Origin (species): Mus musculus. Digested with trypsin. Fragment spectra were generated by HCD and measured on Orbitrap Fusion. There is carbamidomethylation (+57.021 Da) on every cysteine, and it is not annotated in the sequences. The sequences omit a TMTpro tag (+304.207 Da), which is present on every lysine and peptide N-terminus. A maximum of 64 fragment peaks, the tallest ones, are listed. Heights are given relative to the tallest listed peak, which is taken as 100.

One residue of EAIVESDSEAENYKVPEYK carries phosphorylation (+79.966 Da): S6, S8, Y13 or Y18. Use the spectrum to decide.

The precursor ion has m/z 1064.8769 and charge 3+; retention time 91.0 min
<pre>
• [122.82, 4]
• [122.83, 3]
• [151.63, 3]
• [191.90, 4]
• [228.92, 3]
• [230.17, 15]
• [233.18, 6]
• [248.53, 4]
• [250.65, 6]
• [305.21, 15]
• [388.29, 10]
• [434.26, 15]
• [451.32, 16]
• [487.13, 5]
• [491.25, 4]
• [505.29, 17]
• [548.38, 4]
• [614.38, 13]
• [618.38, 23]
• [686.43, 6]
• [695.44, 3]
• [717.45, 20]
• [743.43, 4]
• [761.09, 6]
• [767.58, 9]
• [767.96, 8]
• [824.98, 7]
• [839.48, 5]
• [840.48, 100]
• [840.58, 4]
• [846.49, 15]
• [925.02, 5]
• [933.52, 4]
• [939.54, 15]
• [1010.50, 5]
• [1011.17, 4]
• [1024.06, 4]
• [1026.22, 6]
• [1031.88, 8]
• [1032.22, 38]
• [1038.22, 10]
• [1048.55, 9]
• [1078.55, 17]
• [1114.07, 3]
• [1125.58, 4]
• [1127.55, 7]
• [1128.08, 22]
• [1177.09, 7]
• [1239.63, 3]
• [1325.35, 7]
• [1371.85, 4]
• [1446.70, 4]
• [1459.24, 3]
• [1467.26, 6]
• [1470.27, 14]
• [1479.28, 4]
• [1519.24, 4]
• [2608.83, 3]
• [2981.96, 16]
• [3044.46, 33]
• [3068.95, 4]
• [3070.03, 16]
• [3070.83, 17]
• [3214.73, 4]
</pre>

The location is S8: EAIVESDS(+79.97)EAENYKVPEYK. A fit to b6+ at 933.52 and b7+ at 1048.55 is obtained with S8 and not with S6. y7++ at 767.96, y8++ at 824.98 and y10++ at 925.02 will fit S8 but will not fit Y13. Agreement with y2+ at 614.38, y4+ at 840.48 and y5+ at 939.54 is found for S8 but not for Y18.

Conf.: 99%
Annotated peaks: 840.48 is y4+, 1032.22 is precursor-H3PO4+++, 618.38 is b3+, 1128.08 is b15-H3PO4++, 717.45 is b4+, 1078.55 is b14-H3PO4++, 505.29 is b2+, 451.32 is y1+, 939.54 is y5+, 846.49 is b5+, 305.21 is cleaved tag, 434.26 is b1+, 614.38 is y2+, 1048.55 is b7+, 767.96 is y7++, 824.98 is y8++, 1177.09 is b15++, 1127.55 is b14++, 686.43 is y6++, 925.02 is y10++, 743.43 is y3+, 1371.85 is y6+, 1446.70 is b11-H3PO4+, 933.52 is b6+, 1024.06 is y12-H3PO4++, 695.44 is internal YKV